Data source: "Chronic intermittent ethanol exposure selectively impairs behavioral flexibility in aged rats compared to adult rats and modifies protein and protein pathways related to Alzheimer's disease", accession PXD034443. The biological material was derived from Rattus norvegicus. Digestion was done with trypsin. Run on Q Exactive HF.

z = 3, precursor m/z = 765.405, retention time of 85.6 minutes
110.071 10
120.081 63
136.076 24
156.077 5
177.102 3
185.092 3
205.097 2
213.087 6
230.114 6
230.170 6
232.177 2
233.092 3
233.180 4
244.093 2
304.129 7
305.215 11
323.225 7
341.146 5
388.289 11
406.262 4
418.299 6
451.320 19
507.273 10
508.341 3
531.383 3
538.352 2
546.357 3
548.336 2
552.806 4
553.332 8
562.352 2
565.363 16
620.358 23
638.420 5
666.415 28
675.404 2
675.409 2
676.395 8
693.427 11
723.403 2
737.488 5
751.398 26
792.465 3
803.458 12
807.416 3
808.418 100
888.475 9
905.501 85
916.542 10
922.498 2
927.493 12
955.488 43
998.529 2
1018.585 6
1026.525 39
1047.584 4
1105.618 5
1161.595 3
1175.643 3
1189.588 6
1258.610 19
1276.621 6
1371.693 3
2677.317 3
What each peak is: 451.320: y1+ +K(tmtpro), 565.363: y2+ +N, 693.427: y3+ +Q, 905.501: y5+ +PD, 1018.585: y6+ +L, 1105.618: y7+ +S, 507.273: b2+ +(tmtpro)-SD, 620.358: b3+ +L, 751.398: b4+ +M, 808.418: b5+ +G, 955.488: b6+ +F, 1026.525: b7+ +A, 1189.588: b8+ +Y, 1276.621: b9+ +S, 548.336: y2-NH3+, 675.409: y3-H2O+, 676.395: y3-NH3+, 888.475: y5-NH3+, 1258.610: b9-H2O+, 1371.693: b10-H2O+, 723.403: a4+, 927.493: a6+, 998.529: a7+, 1161.595: a8+, 177.102: GF-CO internal, 185.092: PD-CO internal, 205.097: GF internal, 213.087: PD internal, 244.093: DQ internal, 341.146: PDQ internal, 120.081: imm(F), 136.076: imm(Y), 305.215: whole tag
Proposed peptide: (tmtpro)-SDLMGFAYSLPDQNK(tmtpro) [0.99]
Chemical formula: C90[13C]14H162N20[15N]4O31S; Matched intensity: 77%; Bond coverage: 12 of 14; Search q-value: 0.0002; Protein's organism: Rattus norvegicus